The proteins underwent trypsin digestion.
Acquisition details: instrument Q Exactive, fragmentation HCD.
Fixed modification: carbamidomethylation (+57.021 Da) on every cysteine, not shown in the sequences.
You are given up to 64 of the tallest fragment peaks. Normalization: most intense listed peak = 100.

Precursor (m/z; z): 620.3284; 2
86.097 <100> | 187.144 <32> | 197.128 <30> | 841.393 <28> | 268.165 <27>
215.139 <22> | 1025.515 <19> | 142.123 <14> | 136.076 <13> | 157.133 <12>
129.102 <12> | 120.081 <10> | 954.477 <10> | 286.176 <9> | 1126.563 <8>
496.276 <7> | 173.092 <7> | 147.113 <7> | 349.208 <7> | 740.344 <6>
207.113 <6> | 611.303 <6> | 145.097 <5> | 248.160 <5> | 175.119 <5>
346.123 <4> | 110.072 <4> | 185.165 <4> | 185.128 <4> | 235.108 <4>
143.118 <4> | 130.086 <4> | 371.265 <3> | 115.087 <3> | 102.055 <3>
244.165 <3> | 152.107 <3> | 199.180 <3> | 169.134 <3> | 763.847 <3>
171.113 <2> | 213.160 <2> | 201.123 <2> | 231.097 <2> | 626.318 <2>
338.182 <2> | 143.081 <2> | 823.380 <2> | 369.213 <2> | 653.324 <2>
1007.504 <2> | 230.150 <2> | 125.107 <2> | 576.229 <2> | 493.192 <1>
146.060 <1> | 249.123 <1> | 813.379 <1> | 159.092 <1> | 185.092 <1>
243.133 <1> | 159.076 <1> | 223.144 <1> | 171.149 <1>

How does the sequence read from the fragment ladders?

The neutral mass of the precursor (m/z 620.3284, 2+) is 1238.642 Da.

y fragments, read from the C-terminus, starting with one water and one proton (19.018):
y1 147.113: +128.095 = K
y2 248.160: +101.047 = T
y3 349.208: +101.048 = T
y4 496.276: +147.068 = F
y5 611.303: +115.027 = a mass that would fit D
y6 740.344: +129.041 = E
y7 841.393: +101.049 = T
y8 954.477: +113.084 = L/I
y9 1025.515: +71.038 = A
y10 1126.563: +101.048 = T
Spacing between the final y ion and MH+: 113.09 = L/I

We read the b series from the N-terminus, starting from a proton (1.007):
b2 215.139: +214.132 = a gap (could be L/I + T, in either order)
b3 286.176: +71.037 = A

From these steps alone: LTALTE[gap 115.027]FTTK. L = Leu or Ile.

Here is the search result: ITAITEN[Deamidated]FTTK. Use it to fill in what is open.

- N[Deamidated]: calculated 115.027, observed 115.027
Total: 1238.639 Da calculated, 1238.642 Da from the precursor.

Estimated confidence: very high
Assigned peaks: 86.097 immonium L/I | 187.144 a(2)+ | 197.128 b(2)-H2O+ | 841.393 y(7)+ | 268.165 b(3)-H2O+ | 215.139 b(2)+ | 1025.515 y(9)+ | 157.133 AI-CO internal | 129.102 y(1)-H2O+ | 120.081 immonium F | 954.477 y(8)+ | 286.176 b(3)+ | 1126.563 y(10)+ | 496.276 y(4)+ | 173.092 TA internal | 147.113 y(1)+ | 349.208 y(3)+ | 740.344 y(6)+ | 611.303 y(5)+ | 145.097 TA-CO internal | 248.160 y(2)+ | 346.123 TEN[Deamidated] internal | 185.128 AI internal | 130.086 y(1)-NH3+ | 102.055 immonium E | 231.097 TE internal | 823.380 y(7)-H2O+ | 1007.504 y(9)-H2O+ | 230.150 y(2)-H2O+ | 493.192 TEN[Deamidated]F internal | 249.123 FT internal